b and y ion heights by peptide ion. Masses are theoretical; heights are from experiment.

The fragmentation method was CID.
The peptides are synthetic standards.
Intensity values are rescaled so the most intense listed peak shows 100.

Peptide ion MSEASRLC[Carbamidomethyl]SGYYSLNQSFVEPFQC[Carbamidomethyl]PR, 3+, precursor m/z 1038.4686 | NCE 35
348.12 1 b3
354.17 1 y5²⁺
388.19 1 b7²⁺
402.69 2 y6²⁺
419.16 1 b4
432.20 7 y3
467.22 1 y7²⁺
468.21 1 b8²⁺
506.19 1 b5
540.23 1 b10²⁺
560.26 4 y4
590.28 1 y9²⁺
662.29 3 b6
697.83 1 y11²⁺
703.30 1 b12²⁺
707.33 3 y5
746.81 2 b13²⁺
754.85 4 y12²⁺
775.38 4 b7
804.38 100 y6
811.39 2 y13²⁺
854.91 5 y14²⁺
860.38 5 b15²⁺
924.41 22 b16²⁺
933.42 55 y7
935.41 14 b8
936.44 7 y15²⁺
967.92 13 b17²⁺
1017.97 5 y16²⁺
1022.44 5 b9
1032.49 9 y8
1041.46 1 b18²⁺
1046.48 1 y17²⁺
1079.46 3 b10
1090.00 3 y18²⁺
1090.99 26 b19²⁺
1155.51 47 b20²⁺
1179.56 15 y9
1204.04 1 b21²⁺
1226.56 2 y20²⁺
1242.52 9 b11
1266.59 18 y10
1277.57 7 b22²⁺
1304.61 1 y21²⁺
1341.60 12 b23²⁺
1348.12 1 y22²⁺
1383.64 1 y23²⁺
1394.65 3 y11
1405.59 10 b12
1421.62 8 b24²⁺
1491.68 1 y25²⁺
1492.62 4 b13
1508.70 5 y12
1605.70 6 b14
1621.78 1 y13
1708.81 1 y14
1719.75 2 b15
1847.81 1 b16
1871.87 1 y15
1934.84 1 b17

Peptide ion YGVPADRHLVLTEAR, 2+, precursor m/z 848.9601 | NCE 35
246.16 12 y2
320.16 1 b3
375.20 2 y3
380.19 2 b7²⁺
401.25 1 y7²⁺
417.21 1 b4
448.72 1 b8²⁺
469.77 1 y8²⁺
476.25 4 y4
488.25 1 b5
505.26 3 b9²⁺
547.83 100 y9²⁺
554.80 2 b10²⁺
589.33 8 y5
603.28 4 b6
605.34 1 y10²⁺
611.34 5 b11²⁺
640.86 1 y11²⁺
661.86 1 b12²⁺
688.40 11 y6
689.38 17 y12²⁺
759.38 10 b7
761.90 6 b14²⁺
767.43 2 y14²⁺
801.48 10 y7
896.44 3 b8
938.54 30 y8
1009.52 3 b9
1094.64 4 y9
1108.59 10 b10
1209.67 1 y10
1221.67 6 b11
1280.71 1 y11
1322.72 2 b12
1377.76 1 y12
1451.76 33 b13
1522.80 8 b14

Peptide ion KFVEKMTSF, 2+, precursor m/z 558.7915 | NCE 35
166.09 21 y1
253.12 20 y2
276.17 14 b2
307.15 13 y5²⁺
354.17 7 y3
375.24 11 b3
382.21 7 b6²⁺
421.21 6 y7²⁺
432.74 11 b7²⁺
476.25 100 b8²⁺
494.74 22 y8²⁺
504.28 15 b4
613.30 11 y5
632.38 8 b5
742.34 13 y6
763.42 11 b6
841.41 20 y7
864.46 15 b7
951.50 21 b8
988.48 44 y8

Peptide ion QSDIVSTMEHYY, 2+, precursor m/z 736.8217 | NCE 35
216.10 1 b2
331.12 4 b3
345.14 5 y2
422.17 1 y6²⁺
444.21 8 b4
482.20 9 y3
515.22 3 y8²⁺
543.28 9 b5
564.75 4 b10²⁺
571.76 1 y9²⁺
611.25 9 y4
629.28 1 y10²⁺
630.31 2 b6
646.28 13 b11²⁺
672.79 1 y11²⁺
731.36 1 b7
742.29 5 y5
843.33 20 y6
862.40 2 b8
930.37 100 y7
991.44 2 b9
1029.43 45 y8
1128.50 2 b10
1142.52 5 y9
1257.55 6 y10
1291.56 1 b11
1344.58 1 y11

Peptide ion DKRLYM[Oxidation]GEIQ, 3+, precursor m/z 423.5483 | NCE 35
147.08 11 y1
244.13 1 b2
257.16 1 b4²⁺
260.16 2 y2
338.69 1 b5²⁺
389.20 1 y3
400.23 1 b3
412.21 3 b6²⁺
440.72 1 b7²⁺
446.22 1 y4
505.24 16 b8²⁺
513.26 1 y8²⁺
513.31 1 b4
561.78 100 b9²⁺
577.31 1 y9²⁺
593.26 1 y5
676.38 1 b5
756.32 1 y6
823.41 1 b6
880.43 1 b7
1009.48 1 b8

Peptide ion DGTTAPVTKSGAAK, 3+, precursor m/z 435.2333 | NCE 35
145.10 1 y3²⁺
147.11 1 y1
173.06 2 b2
217.12 1 y5²⁺
218.15 1 y2
274.10 5 b3
281.17 1 y6²⁺
289.19 1 y3
331.70 2 y7²⁺
346.21 1 y4
375.15 1 b4
381.23 1 y8²⁺
429.76 100 y9²⁺
433.24 2 y5
446.19 1 b5
465.27 25 y10²⁺
479.75 1 b10²⁺
508.26 1 b11²⁺
515.80 35 y11²⁺
543.24 1 b6
543.77 4 b12²⁺
561.34 2 y6
566.32 6 y12²⁺
579.29 1 b13²⁺
642.31 1 b7
662.38 1 y7
743.36 1 b8
761.45 1 y8
858.50 1 y9
929.54 1 y10
1030.59 1 y11

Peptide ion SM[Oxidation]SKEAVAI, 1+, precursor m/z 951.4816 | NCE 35
322.11 1 b3
450.20 4 b4
502.29 1 y5
579.24 7 b5
630.38 1 y6
650.28 19 b6
717.41 4 y7
749.35 100 b7
820.39 60 b8

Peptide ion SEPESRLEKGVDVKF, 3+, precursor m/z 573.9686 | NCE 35
166.09 2 y1
197.13 1 y3²⁺
217.08 2 b2
294.18 1 y2
304.18 1 y5²⁺
314.13 1 b3
393.25 8 y3
396.73 1 y7²⁺
400.20 1 b7²⁺
443.18 2 b4
461.26 1 y8²⁺
464.72 14 b8²⁺
508.28 1 y4
517.80 1 y9²⁺
528.77 1 b9²⁺
530.21 1 b5
557.28 3 b10²⁺
595.85 1 y10²⁺
606.81 2 b11²⁺
607.34 1 y5
639.36 29 y11²⁺
664.33 16 b12²⁺
664.37 16 y6
686.31 1 b6
703.89 1 y12²⁺
713.86 1 b13²⁺
752.41 36 y13²⁺
777.91 100 b14²⁺
792.46 1 y7
799.39 1 b7
816.93 1 y14²⁺
921.50 1 y8
928.44 1 b8
1034.59 1 y9
1056.53 1 b9
1113.55 1 b10
1212.62 1 b11
1327.65 1 b12